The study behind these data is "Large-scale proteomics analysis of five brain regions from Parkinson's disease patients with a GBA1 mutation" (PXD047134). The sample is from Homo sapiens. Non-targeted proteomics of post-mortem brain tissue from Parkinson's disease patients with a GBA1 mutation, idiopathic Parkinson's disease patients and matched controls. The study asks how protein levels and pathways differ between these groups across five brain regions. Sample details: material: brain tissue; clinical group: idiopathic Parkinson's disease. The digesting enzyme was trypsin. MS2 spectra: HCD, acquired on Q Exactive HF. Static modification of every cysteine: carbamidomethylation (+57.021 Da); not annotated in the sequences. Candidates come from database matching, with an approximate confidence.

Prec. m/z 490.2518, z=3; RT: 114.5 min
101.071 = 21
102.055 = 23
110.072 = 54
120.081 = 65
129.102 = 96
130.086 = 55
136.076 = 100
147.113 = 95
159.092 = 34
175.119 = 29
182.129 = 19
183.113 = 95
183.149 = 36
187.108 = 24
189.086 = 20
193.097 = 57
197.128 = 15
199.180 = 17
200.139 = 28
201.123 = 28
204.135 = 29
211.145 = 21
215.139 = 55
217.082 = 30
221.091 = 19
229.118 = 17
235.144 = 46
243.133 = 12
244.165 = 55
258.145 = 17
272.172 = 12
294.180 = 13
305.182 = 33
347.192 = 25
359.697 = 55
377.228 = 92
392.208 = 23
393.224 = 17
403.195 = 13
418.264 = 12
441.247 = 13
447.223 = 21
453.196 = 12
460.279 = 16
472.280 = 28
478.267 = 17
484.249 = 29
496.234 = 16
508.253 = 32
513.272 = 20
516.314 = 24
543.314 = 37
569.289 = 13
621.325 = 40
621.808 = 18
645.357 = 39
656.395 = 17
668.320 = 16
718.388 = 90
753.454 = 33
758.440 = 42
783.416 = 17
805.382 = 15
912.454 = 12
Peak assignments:
m/z 101.071: a1
m/z 102.055: immonium E
m/z 110.072: immonium H
m/z 129.102: y1-H2O
m/z 130.086: y1-NH3
m/z 147.113: y1
m/z 159.092: immonium W
m/z 200.139: a2
m/z 258.145: y2-H2O
m/z 347.192: y3
m/z 392.208: y6++
m/z 403.195: b7-H2O++
m/z 460.279: y4
m/z 484.249: prec-H2O+++
m/z 496.234: b8-H2O++
m/z 513.272: y8++
m/z 569.289: y9-NH3++
m/z 668.320: b6-H2O
m/z 783.416: y6
m/z 805.382: b7-H2O
m/z 912.454: y7
Top hit: QVSELEHWIAEK
Confidence: 0.99
Molecular formula: C66H101N17O21
Error: -1.5 ppm
Intensity explained: 30%
Bonds covered: 6 of 11
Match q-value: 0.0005
Source protein: Spectrin beta chain, non-erythrocytic 4 (SPTBN4, Q9H254)
Organism: Homo sapiens
Precursor neutral mass: 1467.734 Da
Residues the ladder does not order: Q1-E4, H7-W8, A10-E11